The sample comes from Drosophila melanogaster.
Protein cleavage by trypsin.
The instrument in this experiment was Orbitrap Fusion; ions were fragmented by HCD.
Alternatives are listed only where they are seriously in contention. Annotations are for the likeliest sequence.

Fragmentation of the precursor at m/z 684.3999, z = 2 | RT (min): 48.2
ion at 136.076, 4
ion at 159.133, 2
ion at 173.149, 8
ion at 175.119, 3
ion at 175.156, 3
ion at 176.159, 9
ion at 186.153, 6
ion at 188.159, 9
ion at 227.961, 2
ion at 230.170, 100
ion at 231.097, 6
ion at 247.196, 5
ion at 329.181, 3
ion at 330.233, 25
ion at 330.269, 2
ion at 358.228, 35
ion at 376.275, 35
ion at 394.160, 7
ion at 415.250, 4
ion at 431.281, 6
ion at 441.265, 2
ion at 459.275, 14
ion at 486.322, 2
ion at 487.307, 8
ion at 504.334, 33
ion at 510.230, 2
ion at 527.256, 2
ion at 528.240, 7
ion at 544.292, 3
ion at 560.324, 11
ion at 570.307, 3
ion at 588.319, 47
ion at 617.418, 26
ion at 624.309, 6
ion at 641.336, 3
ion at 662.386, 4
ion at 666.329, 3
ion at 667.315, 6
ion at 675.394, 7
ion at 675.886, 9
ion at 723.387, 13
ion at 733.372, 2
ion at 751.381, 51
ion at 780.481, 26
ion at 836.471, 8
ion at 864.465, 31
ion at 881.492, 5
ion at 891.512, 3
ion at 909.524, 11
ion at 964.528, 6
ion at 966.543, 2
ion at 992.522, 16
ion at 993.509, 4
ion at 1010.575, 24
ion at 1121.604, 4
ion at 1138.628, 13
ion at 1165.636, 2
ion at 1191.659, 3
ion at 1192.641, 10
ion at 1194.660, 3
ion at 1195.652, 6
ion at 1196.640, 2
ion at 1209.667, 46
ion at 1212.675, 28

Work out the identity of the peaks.
230.17,intact tag
751.38,b4
588.32,b3
358.23,b1
376.28,y1
504.33,y2
864.47,b5
617.42,y3
780.48,y4
330.23,a1
1010.58,y6
992.52,b6
459.28,b2
723.39,a4
909.52,y5
560.32,a3
675.89,prec-NH3^2
487.31,y2-NH3
836.47,a5
394.16,internal-TEY
675.39,prec-H2O^2
431.28,a2
231.10,internal-TE
964.53,a6
136.08,immonium Y
570.31,b3-H2O
891.51,y5-H2O
486.32,y2-H2O
441.27,b2-H2O
733.37,b4-H2O

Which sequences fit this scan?
* [TMT6plex]-QTEYLQK[TMT6plex] (confident)

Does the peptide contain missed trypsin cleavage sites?
Zero.

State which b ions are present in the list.
b1, b2, b3, b4, b5 and b6.

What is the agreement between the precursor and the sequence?
By calculation the m/z is 684.4004, which means an error of -0.7 ppm.